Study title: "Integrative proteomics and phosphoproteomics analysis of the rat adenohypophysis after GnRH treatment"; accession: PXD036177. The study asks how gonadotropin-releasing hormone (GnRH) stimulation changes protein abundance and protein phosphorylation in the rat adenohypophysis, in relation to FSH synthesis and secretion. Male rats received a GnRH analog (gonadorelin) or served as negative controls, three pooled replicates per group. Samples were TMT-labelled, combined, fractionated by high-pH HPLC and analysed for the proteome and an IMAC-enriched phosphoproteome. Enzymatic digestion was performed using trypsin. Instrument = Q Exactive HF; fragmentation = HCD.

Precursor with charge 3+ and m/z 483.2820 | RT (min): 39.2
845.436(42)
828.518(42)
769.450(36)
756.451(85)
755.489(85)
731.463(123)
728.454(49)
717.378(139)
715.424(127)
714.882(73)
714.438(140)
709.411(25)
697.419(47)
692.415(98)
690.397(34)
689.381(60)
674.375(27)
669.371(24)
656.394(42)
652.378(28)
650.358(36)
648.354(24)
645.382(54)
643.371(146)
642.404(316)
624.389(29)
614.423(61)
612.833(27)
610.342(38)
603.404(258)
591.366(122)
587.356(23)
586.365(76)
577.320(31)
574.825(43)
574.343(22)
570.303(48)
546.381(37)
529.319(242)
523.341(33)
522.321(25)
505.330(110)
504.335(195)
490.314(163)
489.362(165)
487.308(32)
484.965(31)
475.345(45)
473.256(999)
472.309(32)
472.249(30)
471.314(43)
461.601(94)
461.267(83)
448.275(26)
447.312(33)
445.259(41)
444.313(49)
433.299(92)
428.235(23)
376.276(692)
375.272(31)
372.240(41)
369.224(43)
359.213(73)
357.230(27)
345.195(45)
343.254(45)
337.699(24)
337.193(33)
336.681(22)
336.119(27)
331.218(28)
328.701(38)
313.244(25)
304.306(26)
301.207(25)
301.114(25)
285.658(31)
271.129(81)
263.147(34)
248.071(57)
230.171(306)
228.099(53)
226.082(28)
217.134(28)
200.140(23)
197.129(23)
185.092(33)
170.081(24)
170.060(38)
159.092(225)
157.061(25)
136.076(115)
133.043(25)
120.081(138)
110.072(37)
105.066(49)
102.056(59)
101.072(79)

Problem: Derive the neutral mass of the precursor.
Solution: 1446.824 Da [(m/z − 1.00728) × 3].

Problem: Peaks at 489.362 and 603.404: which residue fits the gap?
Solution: For a gap of 114.042, the match is asparagine (N), with residue mass 114.043.

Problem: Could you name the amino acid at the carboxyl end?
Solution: Lysine (K)

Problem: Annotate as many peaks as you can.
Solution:
m/z 376.276: y1
m/z 489.362: y2
m/z 603.404: y3
m/z 731.463: y4
m/z 359.213: b1
m/z 473.256: b2
m/z 717.378: b4
m/z 845.436: b5
m/z 714.438: y4-NH3
m/z 331.218: a1
m/z 445.259: a2
m/z 689.381: a4
m/z 101.072: immonium Q
m/z 102.056: immonium E
m/z 120.081: immonium F
m/z 230.171: tag ion

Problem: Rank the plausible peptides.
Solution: [TMT6plex]-ENPFQNLK[TMT6plex]
ID confidence: 99%
Not ruled out: -

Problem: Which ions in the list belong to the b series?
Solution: b1, b2, b4 and b5.

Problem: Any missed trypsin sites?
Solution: None present.